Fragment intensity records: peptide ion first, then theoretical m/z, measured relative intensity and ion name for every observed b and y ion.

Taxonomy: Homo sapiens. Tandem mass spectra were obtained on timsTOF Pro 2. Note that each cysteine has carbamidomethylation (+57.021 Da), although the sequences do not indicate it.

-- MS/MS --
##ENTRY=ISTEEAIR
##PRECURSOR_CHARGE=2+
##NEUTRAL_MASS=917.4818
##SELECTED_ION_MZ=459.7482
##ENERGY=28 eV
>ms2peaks
431.21 | 50 (b4),
488.28 | 19 (y4),
560.26 | 44 (b5),
617.33 | 38 (y5),
631.29 | 40 (b6),
718.37 | 45 (y6),
805.41 | 100 (y7)

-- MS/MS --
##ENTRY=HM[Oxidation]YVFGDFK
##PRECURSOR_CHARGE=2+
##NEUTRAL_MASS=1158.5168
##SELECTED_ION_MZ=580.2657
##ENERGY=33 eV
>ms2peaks
285.10 | 32 (b2),
294.18 | 57 (y2),
448.16 | 57 (b3),
466.23 | 7 (y4),
547.23 | 91 (b4),
613.30 | 76 (y5),
712.37 | 100 (y6),
866.35 | 44 (b7),
875.43 | 50 (y7),
1013.42 | 19 (b8),
1022.47 | 60 (y8)

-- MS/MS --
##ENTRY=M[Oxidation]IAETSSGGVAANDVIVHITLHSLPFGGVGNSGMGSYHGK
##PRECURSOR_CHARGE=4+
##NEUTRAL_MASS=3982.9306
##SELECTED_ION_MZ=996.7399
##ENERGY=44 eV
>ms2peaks
261.13 | 81 (b2),
462.21 | 43 (y9++),
562.25 | 78 (b5),
736.32 | 33 (b7),
776.35 | 100 (y16++),
793.34 | 39 (b8),
850.36 | 36 (b9),
1217.13 | 50 (b24++),
1454.65 | 55 (y15)

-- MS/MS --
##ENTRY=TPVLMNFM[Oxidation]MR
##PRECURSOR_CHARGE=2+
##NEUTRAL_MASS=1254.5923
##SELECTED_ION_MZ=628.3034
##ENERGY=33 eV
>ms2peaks
199.11 | 70 (b2),
298.18 | 95 (b3),
411.26 | 70 (b4),
542.30 | 79 (b5),
600.26 | 100 (y4),
714.31 | 61 (y5),
845.35 | 84 (y6),
958.43 | 43 (y7),
1057.50 | 59 (y8)

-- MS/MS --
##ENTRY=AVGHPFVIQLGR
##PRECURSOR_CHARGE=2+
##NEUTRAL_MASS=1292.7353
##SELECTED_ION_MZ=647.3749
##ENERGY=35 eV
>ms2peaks
365.19 | 100 (b4),
473.28 | 52 (y4),
586.37 | 26 (y5),
609.31 | 27 (b6),
685.44 | 38 (y6),
821.47 | 24 (b8),
832.50 | 54 (y7),
929.56 | 87 (y8),
949.53 | 25 (b9),
1123.64 | 25 (y10)

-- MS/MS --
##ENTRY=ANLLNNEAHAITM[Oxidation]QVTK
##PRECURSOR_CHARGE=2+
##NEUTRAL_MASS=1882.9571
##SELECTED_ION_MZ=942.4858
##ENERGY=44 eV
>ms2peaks
347.23 | 100 (y3),
723.37 | 62 (y6),
836.45 | 59 (y7),
907.49 | 61 (y8),
1044.55 | 61 (y9),
1048.52 | 76 (b10),
1161.60 | 41 (b11),
1262.65 | 40 (b12)

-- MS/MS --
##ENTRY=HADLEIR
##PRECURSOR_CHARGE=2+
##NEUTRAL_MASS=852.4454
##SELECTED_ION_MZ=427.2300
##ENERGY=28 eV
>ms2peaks
288.20 | 42 (y2),
324.13 | 22 (b3),
437.21 | 59 (b4),
530.33 | 64 (y4),
566.26 | 24 (b5),
645.36 | 78 (y5),
679.34 | 42 (b6),
716.39 | 100 (y6)

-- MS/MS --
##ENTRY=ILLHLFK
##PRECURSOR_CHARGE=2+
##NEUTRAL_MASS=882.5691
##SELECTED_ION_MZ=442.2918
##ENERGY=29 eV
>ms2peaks
294.18 | 57 (y2),
477.32 | 100 (b4),
544.32 | 53 (y4),
657.41 | 35 (y5),
770.49 | 46 (y6)

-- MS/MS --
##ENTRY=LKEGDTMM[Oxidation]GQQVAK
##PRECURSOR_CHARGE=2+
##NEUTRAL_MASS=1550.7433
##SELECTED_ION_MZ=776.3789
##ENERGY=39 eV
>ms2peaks
317.22 | 83 (y3),
428.25 | 73 (b4),
543.28 | 75 (b5),
630.36 | 50 (y6),
777.39 | 100 (y7),
908.43 | 78 (y8),
922.40 | 75 (b8),
1009.48 | 67 (y9),
1107.48 | 95 (b10),
1181.53 | 60 (y11),
1235.54 | 30 (b11),
1310.57 | 38 (y12)

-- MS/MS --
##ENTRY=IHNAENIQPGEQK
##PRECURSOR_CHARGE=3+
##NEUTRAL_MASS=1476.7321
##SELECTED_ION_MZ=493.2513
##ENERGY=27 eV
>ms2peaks
275.17 | 56 (y2),
396.70 | 83 (b7++),
404.21 | 100 (y3),
558.29 | 83 (y5),
565.27 | 75 (b5),
679.32 | 64 (b6),
686.35 | 49 (y6),
792.40 | 44 (b7)